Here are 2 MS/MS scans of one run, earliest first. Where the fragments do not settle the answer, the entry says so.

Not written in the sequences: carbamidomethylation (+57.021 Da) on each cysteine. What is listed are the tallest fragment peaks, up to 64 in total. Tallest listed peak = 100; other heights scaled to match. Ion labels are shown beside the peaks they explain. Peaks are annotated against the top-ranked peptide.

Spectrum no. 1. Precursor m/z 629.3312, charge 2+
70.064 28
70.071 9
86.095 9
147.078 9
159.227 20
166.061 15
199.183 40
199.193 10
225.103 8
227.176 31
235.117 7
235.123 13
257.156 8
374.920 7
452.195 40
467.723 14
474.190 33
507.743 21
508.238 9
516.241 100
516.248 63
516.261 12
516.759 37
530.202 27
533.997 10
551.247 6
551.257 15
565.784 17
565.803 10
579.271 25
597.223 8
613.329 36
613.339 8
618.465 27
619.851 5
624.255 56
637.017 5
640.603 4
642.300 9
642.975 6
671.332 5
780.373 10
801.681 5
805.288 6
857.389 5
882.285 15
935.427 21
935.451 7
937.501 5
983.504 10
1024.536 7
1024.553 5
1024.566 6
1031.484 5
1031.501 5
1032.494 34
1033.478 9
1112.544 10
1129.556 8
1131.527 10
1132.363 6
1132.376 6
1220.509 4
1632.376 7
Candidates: no peptide assigned

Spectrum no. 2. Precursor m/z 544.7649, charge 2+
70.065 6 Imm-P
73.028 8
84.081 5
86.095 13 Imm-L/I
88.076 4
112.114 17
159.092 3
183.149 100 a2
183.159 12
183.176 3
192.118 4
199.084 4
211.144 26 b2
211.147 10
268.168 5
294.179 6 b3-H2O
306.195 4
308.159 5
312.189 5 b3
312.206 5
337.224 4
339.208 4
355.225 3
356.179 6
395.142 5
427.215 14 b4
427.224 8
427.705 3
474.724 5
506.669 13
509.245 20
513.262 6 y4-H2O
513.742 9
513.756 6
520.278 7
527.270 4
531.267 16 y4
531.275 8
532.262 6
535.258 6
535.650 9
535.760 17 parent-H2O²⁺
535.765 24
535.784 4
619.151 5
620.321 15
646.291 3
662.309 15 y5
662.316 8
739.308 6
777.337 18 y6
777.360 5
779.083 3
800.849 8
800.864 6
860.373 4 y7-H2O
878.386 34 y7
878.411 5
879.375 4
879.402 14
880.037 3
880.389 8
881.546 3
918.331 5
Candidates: {"(+26.02)-ALTDMPQMR": "medium, 80%", "another sequence or form": "very low, 20%"}

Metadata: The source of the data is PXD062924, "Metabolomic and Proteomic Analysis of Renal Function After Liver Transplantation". The sample was obtained from Homo sapiens. Serum digested with EasyPep kit; pooled serum depleted of HSA/immunoglobulin; reversed-phase AdvanceBio peptide mapping column, 0.1% formic acid/acetonitrile 51 min gradient; Agilent Q-TOF 6546, positive ESI, iterative MS/MS on pooled sample. Experimental condition: run type: pooled QC; method: iterative MS/MS, 4 µl injection, HSA/immunoglobulin depleted. Peptides were produced with trypsin as the protease. The fragmentation method was CID.